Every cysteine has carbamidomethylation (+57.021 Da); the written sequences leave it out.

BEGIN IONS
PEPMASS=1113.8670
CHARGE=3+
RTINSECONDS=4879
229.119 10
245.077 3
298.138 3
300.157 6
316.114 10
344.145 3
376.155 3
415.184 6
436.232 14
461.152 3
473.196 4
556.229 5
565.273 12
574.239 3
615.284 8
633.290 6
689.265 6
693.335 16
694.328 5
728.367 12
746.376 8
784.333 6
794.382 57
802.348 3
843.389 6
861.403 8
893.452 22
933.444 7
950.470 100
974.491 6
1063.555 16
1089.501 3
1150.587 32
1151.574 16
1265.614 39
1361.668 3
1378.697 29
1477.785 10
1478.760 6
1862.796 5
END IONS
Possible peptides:
#1 EKM(ox)DLIDLDEDTIDAEVLDSLGVTQENFR (99%)
Modified residues: oxidation on M3
Theoretical neutral mass: 3338.5712 Da
Error: +2.4 ppm
Explained intensity: 85%
Cleavages seen: 14 of 28
Protein: CDC48 protein (SMACR_00109, A0A8S8ZNS3)
Precursor neutral mass: 3338.579 Da
Order not fixed by the main ion series: E1-L5, D9-V17, N27-R29
Fragment ions:
| m/z | ion |
|---|---|
| 229.119 | int(DL) |
| 245.077 | int(DE) |
| 300.157 | int(IDA) |
| 316.114 | int(DAE) |
| 344.145 | int(DLD) |
| 376.155 | int(M(ox)DL) |
| 415.184 | int(DAEV) |
| 436.232 | y3 |
| 461.152 | int(DEDT) |
| 565.273 | y4 |
| 615.284 | b5-H2O |
| 633.290 | b5 |
| 693.335 | y5 |
| 728.367 | b6-H2O |
| 746.376 | b6 |
| 794.382 | y6 |
| 843.389 | b7-H2O |
| 861.403 | b7 |
| 893.452 | y7 |
| 933.444 | y8-NH3 |
| 950.470 | y8 |
| 974.491 | b8 |
| 1063.555 | y9 |
| 1150.587 | y10 |
| 1265.614 | y11 |
| 1361.668 | y12-NH3 |
| 1378.697 | y12 |

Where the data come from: Biological source: Sordaria macrospora. Sample details: genotype: wild type; medium: SWG medium. The protease here was trypsin. Fragmentation by HCD; spectra measured on Q Exactive HF.